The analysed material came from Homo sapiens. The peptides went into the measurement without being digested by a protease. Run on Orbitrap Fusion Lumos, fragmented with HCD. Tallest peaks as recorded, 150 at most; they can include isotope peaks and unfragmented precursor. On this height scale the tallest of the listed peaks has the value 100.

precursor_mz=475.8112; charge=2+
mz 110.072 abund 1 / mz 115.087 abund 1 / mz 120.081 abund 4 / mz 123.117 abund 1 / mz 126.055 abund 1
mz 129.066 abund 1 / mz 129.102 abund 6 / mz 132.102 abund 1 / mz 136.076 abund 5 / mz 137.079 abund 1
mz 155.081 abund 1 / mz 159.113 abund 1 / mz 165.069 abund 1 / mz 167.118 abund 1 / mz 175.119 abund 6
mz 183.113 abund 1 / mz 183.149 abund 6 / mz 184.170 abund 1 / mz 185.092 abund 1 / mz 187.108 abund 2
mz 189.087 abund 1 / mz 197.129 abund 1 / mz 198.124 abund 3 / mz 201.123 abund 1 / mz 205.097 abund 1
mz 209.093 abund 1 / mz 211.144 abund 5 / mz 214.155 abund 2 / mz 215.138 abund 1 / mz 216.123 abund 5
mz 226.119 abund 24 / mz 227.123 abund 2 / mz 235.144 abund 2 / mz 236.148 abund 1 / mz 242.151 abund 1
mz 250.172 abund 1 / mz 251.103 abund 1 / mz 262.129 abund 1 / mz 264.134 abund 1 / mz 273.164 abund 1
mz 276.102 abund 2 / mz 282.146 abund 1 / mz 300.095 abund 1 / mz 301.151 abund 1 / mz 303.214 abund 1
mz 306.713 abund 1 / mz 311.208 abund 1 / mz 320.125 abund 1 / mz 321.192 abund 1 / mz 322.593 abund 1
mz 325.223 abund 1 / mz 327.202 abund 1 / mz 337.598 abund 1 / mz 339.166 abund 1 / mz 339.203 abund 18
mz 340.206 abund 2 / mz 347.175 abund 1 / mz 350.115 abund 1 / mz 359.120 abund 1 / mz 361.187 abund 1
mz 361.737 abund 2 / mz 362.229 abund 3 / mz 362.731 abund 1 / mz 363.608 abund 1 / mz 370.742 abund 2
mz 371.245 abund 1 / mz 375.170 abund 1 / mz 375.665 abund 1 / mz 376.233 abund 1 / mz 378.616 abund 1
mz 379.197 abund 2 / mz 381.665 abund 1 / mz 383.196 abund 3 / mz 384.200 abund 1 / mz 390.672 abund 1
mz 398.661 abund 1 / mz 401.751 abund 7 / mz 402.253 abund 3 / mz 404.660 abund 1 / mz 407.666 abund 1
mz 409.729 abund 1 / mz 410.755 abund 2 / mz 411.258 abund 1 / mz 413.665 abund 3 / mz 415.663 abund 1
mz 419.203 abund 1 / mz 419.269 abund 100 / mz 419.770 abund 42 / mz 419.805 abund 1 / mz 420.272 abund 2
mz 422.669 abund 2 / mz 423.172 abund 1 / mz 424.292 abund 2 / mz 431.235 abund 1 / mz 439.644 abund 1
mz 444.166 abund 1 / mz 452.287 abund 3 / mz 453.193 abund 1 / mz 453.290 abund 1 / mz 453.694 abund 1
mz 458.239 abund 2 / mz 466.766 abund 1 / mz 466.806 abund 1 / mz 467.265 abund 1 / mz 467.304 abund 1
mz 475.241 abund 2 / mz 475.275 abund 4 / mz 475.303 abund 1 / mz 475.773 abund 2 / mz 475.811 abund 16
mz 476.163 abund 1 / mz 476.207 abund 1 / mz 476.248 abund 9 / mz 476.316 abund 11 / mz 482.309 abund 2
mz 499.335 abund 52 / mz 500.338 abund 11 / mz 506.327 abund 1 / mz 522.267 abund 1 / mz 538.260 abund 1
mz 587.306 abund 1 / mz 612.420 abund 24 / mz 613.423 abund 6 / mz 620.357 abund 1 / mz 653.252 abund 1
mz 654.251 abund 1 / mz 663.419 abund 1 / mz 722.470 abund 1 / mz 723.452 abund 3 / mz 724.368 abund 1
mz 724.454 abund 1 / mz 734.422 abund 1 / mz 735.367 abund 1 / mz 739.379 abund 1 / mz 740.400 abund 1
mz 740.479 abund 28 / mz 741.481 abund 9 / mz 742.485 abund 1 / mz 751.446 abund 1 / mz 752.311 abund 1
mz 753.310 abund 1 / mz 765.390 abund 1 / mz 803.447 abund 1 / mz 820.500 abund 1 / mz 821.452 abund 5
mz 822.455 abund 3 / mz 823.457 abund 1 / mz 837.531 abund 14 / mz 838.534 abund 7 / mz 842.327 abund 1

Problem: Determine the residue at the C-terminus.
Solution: R, that is, arginine.

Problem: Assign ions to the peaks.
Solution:
* 175.12 = y1+ +R
* 303.21 = y2+ +K
* 499.34 = y4+ +PV
* 250.17 = y4++
* 612.42 = y5+ +I
* 306.71 = y5++
* 740.48 = y6+ +Q
* 370.74 = y6++
* 837.53 = y7+ +P
* 419.27 = y7++
* 211.14 = b2+ +IP
* 339.20 = b3+ +Q
* 452.29 = b4+ +I
* 482.31 = y4-NH3+
* 723.45 = y6-NH3+
* 362.23 = y6-NH3++
* 820.50 = y7-NH3+
* 410.76 = y7-NH3++
* 321.19 = b3-H2O+
* 183.15 = a2+
* 311.21 = a3+
* 424.29 = a4+
* 466.81 = parent-H2O++
* 475.81 = parent++
* 197.13 = int. PV
* 198.12 = int. PQ-CO
* 214.16 = int. QI-CO
* 226.12 = int. PQ
* 242.15 = int. QI
* 325.22 = int. PVK
* 663.42 = int. PQIPVK
* 227.12 = int. PQ M+1
* 340.21 = b3+ M+1
* 362.73 = y6-NH3++ M+1
* 371.25 = y6++ M+1
* 411.26 = y7-NH3++ M+1
* 419.77 = y7++ M+1
* 420.27 = y7++ M+2
* 453.29 = b4+ M+1
* 467.30 = parent-H2O++ M+1
* 500.34 = y4+ M+1
* 613.42 = y5+ M+1
* 724.45 = y6-NH3+ M+1
* 741.48 = y6+ M+1
* 742.49 = y6+ M+2
* 838.53 = y7+ M+1

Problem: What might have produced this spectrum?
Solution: IPQIPVKR
Reliability: 99%

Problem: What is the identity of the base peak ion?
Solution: The ion y7++ accounts for m/z 419.269: the last 7 residues (PQIPVKR), charge 2+.

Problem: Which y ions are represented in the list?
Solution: y1, y2, y4, y5, y6 and y7.